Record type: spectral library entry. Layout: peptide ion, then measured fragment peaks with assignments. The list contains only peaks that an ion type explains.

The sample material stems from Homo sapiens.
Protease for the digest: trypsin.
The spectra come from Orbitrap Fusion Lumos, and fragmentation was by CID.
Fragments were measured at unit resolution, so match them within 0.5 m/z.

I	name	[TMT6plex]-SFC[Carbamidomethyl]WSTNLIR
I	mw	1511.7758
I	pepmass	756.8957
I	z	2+
M/Z;rel_int;annotation
317.22;22;b1
464.27;23;b2
596.42;17;a3
624.37;50;b3
703.42;36;y6
748.06;100;precursor-H2O^2
810.43;50;b4
889.51;40;y7
897.42;33;b5
998.47;21;b6
1049.60;51;y8
1112.53;54;b7
1196.62;65;y9
1225.58;67;b8
1338.67;83;b9
Probability: 0.99

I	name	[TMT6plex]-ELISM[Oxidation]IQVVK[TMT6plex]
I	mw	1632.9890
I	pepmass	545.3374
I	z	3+
M/Z;rel_int;annotation
352.02;4;y4^2
376.33;23;y1
377.33;7;y1 iso1
408.59;3;y5^2
410.48;5;b5^2
467.09;25;b6^2
475.42;51;y2
476.36;21;y2 iso1
531.16;33;b7^2
574.48;16;y3
580.78;100;b8^2
585.38;6;b3
630.27;28;b9^2 or y9-NH3^2
702.50;5;y4
819.50;9;b5
932.57;3;b6
Probability: 0.99

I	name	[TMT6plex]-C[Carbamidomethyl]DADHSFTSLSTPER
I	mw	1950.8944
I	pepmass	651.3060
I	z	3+
M/Z;rel_int;annotation
414.75;66;b5^2
458.31;100;b6^2
502.30;31;y4
505.27;48;b2
522.77;82;b7-H2O^2
531.79;35;b7^2
573.35;81;b8-H2O^2
582.34;57;b8^2
589.30;97;y5
616.83;54;b9-H2O^2
622.43;19;y11-H2O^2
625.86;27;b9^2
631.42;27;y11^2
645.34;87;precursor-H2O^3
673.37;70;b10-H2O^2 or b4-H2O
691.31;68;b4
702.35;45;y6
715.48;24;y13-H2O^2
716.87;27;b11-H2O^2
724.39;22;y13^2
725.90;27;b11^2
767.47;16;b12-H2O^2
789.45;98;y7
828.39;20;b5
889.48;15;b14^2
890.46;99;y8
891.41;19;y8 iso1
1037.55;71;y9
1124.56;39;y10
Probability: 0.99

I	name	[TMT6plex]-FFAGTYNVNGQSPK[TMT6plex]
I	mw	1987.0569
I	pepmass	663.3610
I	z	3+
M/Z;rel_int;annotation
376.34;39;y1
473.39;72;y2
474.34;24;y2 iso1
496.30;10;a2
524.31;18;b2
560.41;33;y3
561.40;15;y3 iso1
565.59;41;b8^2
622.65;7;b9^2
650.82;9;b10^2
715.26;12;b11^2
745.39;6;y5
758.80;100;b12^2
842.47;7;y6-NH3
859.57;6;y6
1030.53;7;b7
1129.66;8;b8
Probability: 0.99